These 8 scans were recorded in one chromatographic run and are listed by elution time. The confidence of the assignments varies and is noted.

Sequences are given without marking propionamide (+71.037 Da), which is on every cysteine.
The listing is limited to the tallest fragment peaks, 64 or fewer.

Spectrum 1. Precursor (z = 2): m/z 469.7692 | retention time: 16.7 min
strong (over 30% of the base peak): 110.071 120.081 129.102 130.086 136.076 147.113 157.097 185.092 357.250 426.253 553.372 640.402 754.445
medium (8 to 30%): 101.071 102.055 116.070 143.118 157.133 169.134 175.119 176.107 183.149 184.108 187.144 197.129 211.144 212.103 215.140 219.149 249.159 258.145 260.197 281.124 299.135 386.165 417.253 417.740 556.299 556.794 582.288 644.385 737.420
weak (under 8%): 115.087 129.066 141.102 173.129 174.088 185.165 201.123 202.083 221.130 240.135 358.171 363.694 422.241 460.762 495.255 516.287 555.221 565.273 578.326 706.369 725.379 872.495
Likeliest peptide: SPNSPVPIK, 99%
Theoretical neutral mass: 937.5233 Da
Mass error: +0.6 ppm
Explained intensity: 57%
Peptide ends: one end was not made by the enzyme
Peak annotations: 147.113 -> y1; 260.197 -> y2; 357.250 -> y3; 553.372 -> y5; 640.402 -> y6; 754.445 -> y7; 426.253 -> y8 2+; 185.092 -> b2; 299.135 -> b3; 386.165 -> b4; 582.288 -> b6; 129.102 -> y1-H2O; 130.086 -> y1-NH3; 737.420 -> y7-NH3; 417.740 -> y8-NH3 2+; 281.124 -> b3-H2O; 157.097 -> a2; 358.171 -> a4; 460.762 -> prec-H2O 2+; 169.134 -> PV-CO internal; 174.088 -> NS-CO internal; 183.149 -> PI-CO internal; 184.108 -> PN-CO internal; 197.129 -> PV internal; 202.083 -> NS internal; 211.144 -> PI internal; 212.103 -> PN internal; 495.255 -> PNSPV internal

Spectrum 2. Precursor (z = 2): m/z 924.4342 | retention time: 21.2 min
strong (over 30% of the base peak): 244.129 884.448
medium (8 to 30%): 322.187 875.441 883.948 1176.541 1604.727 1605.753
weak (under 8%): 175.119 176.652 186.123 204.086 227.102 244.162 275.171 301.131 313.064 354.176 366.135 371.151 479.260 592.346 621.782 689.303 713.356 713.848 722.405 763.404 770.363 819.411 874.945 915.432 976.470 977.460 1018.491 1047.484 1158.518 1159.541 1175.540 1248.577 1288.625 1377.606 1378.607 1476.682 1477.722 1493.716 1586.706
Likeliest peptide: DGKPVESGFTTEEVQPQ, 90%
Theoretical neutral mass: 1846.8585 Da
Mass error: -2.5 ppm
Explained intensity: 48%
Peptide ends: one end was not made by the enzyme
Peak annotations: 244.129 -> y2; 713.356 -> b7; 770.363 -> b8; 1018.491 -> b10; 1248.577 -> b12; 1377.606 -> b13; 689.303 -> b13 2+; 1476.682 -> b14; 1604.727 -> b15; 227.102 -> y2-NH3; 354.176 -> y3-H2O; 479.260 -> b5-H2O; 1586.706 -> b15-H2O; 915.432 -> prec-H2O 2+; 186.123 -> GK internal; 1378.607 -> b13 iso1

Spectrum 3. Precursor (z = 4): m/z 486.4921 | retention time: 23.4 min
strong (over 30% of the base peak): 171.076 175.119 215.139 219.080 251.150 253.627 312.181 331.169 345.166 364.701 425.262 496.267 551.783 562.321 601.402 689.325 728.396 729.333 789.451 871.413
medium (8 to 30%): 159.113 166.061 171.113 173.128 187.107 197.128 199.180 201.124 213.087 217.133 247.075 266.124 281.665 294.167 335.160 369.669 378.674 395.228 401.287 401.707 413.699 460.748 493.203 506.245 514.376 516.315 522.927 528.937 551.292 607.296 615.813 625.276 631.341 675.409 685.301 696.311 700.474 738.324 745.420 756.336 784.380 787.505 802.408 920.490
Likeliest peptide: DMIHQAQQAMNLHLHR, 99%
Theoretical neutral mass: 1941.9414 Da
Mass error: -1.1 ppm
Explained intensity: 31%
Peptide ends: one end was not made by the enzyme
Peak annotations: 175.119 -> y1; 312.181 -> y2; 425.262 -> y3; 562.321 -> y4; 281.665 -> y4 2+; 675.409 -> y5; 789.451 -> y6; 395.228 -> y6 2+; 920.490 -> y7; 460.748 -> y7 2+; 496.267 -> y8 2+; 247.075 -> b2; 625.276 -> b5; 696.311 -> b6; 294.167 -> y2-H2O; 551.783 -> y9-NH3 2+; 615.813 -> y10-NH3 2+; 219.080 -> a2

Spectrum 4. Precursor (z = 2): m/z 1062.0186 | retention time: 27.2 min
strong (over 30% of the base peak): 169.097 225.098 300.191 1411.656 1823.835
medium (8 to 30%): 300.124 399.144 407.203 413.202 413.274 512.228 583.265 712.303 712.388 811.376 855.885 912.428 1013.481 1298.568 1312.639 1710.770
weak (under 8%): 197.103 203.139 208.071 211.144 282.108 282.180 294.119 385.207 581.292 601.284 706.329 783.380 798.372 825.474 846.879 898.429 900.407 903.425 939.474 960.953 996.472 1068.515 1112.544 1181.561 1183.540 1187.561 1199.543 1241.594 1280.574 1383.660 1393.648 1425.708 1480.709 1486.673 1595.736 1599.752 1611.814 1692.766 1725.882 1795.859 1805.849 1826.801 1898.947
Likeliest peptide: SHCIAEVKEDDLPSDLPAL, 99%
Theoretical neutral mass: 2122.0252 Da
Mass error: -1.2 ppm
Explained intensity: 81%
Peptide ends: one end was not made by the enzyme
Peak annotations: 203.139 -> y2; 300.191 -> y3; 413.274 -> y4; 712.388 -> y7; 825.474 -> y8; 1611.814 -> y15; 1898.947 -> y17; 225.098 -> b2; 399.144 -> b3; 512.228 -> b4; 583.265 -> b5; 712.303 -> b6; 811.376 -> b7; 939.474 -> b8; 1068.515 -> b9; 1183.540 -> b10; 1298.568 -> b11; 1411.656 -> b12; 706.329 -> b12 2+; 1595.736 -> b14; 798.372 -> b14 2+; 1710.770 -> b15; 855.885 -> b15 2+; 1823.835 -> b16; 912.428 -> b16 2+; 960.953 -> b17 2+; 996.472 -> b18 2+; 282.180 -> y3-H2O; 1393.648 -> b12-H2O; 1692.766 -> b15-H2O; 846.879 -> b15-H2O 2+; 1805.849 -> b16-H2O; 903.425 -> b16-H2O 2+; 197.103 -> a2; 783.380 -> a7; 1383.660 -> a12; 1795.859 -> a16; 169.097 -> PA internal; 211.144 -> LP internal; 413.202 -> DLPS internal; 581.292 -> PSDLPA internal

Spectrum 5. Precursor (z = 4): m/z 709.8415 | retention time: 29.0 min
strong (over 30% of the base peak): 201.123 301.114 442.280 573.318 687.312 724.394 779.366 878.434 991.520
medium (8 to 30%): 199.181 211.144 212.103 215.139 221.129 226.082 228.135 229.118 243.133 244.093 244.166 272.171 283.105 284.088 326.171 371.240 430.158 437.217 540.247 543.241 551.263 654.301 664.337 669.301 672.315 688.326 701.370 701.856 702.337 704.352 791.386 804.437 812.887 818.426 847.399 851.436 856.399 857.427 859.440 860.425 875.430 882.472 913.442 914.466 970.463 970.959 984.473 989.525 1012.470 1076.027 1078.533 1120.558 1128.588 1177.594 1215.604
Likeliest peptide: GDIH(ox)TFPLDLSNSAHHSLSSMMAVPR, 70% / another sequence or form, 30%
Peak annotations: 272.171 -> y2; 371.240 -> y3; 442.280 -> y4; 573.318 -> y5; 704.352 -> y6; 791.386 -> y7; 878.434 -> y8; 991.520 -> y9; 1078.533 -> y10; 1215.604 -> y11; 812.887 -> y15 2+; 856.399 -> y16 2+; 970.463 -> y18 2+; 540.247 -> b5; 687.312 -> b6; 1012.470 -> b9; 860.425 -> y8-H2O; 847.399 -> y16-H2O 2+; 669.301 -> b6-H2O; 970.959 -> b18-H2O 2+; 984.473 -> a9; 201.123 -> LS internal; 211.144 -> PL internal; 229.118 -> DI internal; 326.171 -> PLD internal

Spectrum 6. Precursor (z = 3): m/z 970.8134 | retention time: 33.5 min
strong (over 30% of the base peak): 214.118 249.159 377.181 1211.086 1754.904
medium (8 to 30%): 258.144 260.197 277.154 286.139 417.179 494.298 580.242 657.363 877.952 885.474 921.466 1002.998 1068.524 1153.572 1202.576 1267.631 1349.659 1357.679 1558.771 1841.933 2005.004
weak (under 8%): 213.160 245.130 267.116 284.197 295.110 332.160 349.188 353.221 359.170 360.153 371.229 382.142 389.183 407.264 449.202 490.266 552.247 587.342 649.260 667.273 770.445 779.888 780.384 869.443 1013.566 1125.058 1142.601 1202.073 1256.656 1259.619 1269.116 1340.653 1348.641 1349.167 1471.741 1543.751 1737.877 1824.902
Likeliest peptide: NVYIN(deam)GIMYSPVSNTNEKDIYSFLK, 99%
Theoretical neutral mass: 2909.4157 Da
Mass error: +0.9 ppm
Explained intensity: 87%
Peak annotations: 260.197 -> y2; 407.264 -> y3; 494.298 -> y4; 657.363 -> y5; 770.445 -> y6; 885.474 -> y7; 1013.566 -> y8; 1142.601 -> y9; 1256.656 -> y10; 1471.741 -> y12; 1558.771 -> y13; 779.888 -> y13 2+; 1754.904 -> y15; 877.952 -> y15 2+; 1841.933 -> y16; 921.466 -> y16 2+; 2005.004 -> y17; 1002.998 -> y17 2+; 1068.524 -> y18 2+; 1125.058 -> y19 2+; 1153.572 -> y20 2+; 1211.086 -> y21 2+; 1267.631 -> y22 2+; 1349.167 -> y23 2+; 214.118 -> b2; 377.181 -> b3; 490.266 -> b4; 1737.877 -> y15-NH3; 869.443 -> y15-NH3 2+; 1824.902 -> y16-NH3; 1202.073 -> y21-H2O 2+; 1202.576 -> y21-NH3 2+; 359.170 -> b3-H2O; 360.153 -> b3-NH3; 349.188 -> a3; 245.130 -> IM internal; 249.159 -> YI-CO internal; 258.144 -> EK internal; 267.116 -> MY-CO internal; 277.154 -> YI internal; 286.139 -> IN(deam)G internal; 295.110 -> MY internal; 382.142 -> MYS internal; 417.179 -> N(deam)GIM internal; 449.202 -> YIN(deam)G internal; 780.384 -> y13 2+ iso1; 1349.659 -> y23 2+ iso1

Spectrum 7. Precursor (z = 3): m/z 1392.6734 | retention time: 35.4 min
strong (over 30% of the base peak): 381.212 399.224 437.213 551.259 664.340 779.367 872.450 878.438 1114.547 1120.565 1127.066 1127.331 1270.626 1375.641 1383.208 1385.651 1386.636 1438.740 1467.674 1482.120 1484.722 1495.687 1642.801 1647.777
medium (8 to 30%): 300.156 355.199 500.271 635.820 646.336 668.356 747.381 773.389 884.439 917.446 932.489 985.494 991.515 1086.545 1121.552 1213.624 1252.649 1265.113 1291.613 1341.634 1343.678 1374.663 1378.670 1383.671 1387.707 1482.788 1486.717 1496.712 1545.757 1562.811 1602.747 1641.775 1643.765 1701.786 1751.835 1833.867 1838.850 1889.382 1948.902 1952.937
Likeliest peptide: TPTVTCVVVDVGHDFPDVQFNWYVDGVETHTATTEPK with an M+1 precursor, 50% / TPTVTCVVVDVGHDFPDVQFN(deam)WYVDGVETHTATTEPK, 35% / another sequence or form, 15%
Peak annotations (first sequence): 646.336 -> y6; 747.381 -> y7; 884.439 -> y8; 985.494 -> y9; 1114.547 -> y10; 1213.624 -> y11; 1270.626 -> y12; 635.820 -> y12 2+; 1385.651 -> y13; 1484.722 -> y14; 1647.777 -> y15; 1833.867 -> y16; 917.446 -> y16 2+; 1495.687 -> y26 2+; 1602.747 -> y28 2+; 1701.786 -> y30 2+; 300.156 -> b3; 399.224 -> b4; 500.271 -> b5; 773.389 -> b7; 872.450 -> b8; 1086.545 -> b10; 1641.775 -> b15; 1952.937 -> b18; 355.199 -> y3-H2O; 1467.674 -> y14-NH3; 1643.765 -> y29-NH3 2+; 381.212 -> b4-H2O; 1386.636 -> prec-NH3 3+

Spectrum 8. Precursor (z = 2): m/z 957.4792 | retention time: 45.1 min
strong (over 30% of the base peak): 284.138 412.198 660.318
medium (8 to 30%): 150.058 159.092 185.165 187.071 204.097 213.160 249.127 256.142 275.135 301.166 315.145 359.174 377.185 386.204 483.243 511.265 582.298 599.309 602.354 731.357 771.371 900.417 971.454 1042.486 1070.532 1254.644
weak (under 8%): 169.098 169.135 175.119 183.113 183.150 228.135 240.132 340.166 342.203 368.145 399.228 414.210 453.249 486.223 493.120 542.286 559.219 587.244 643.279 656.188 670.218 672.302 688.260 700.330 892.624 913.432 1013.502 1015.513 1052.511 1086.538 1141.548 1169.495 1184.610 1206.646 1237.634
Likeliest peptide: IVEGWDAELGLAPWQVM, 99%
Theoretical neutral mass: 1912.9393 Da
Mass error: +2.4 ppm
Explained intensity: 48%
Peptide ends: one end was not made by the enzyme
Peak annotations: 150.058 -> y1; 249.127 -> y2; 377.185 -> y3; 660.318 -> y5; 731.357 -> y6; 213.160 -> b2; 342.203 -> b3; 399.228 -> b4; 700.330 -> b6; 771.371 -> b7; 900.417 -> b8; 1013.502 -> b9; 1070.532 -> b10; 1254.644 -> b12; 359.174 -> y3-H2O; 1052.511 -> b10-H2O; 185.165 -> a2; 412.198 -> PWQ internal; 511.265 -> PWQV internal; 159.092 -> imm(W)

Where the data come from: Cleavage enzyme: trypsin. The spectra come from Orbitrap Exploris 240, and fragmentation was by HCD.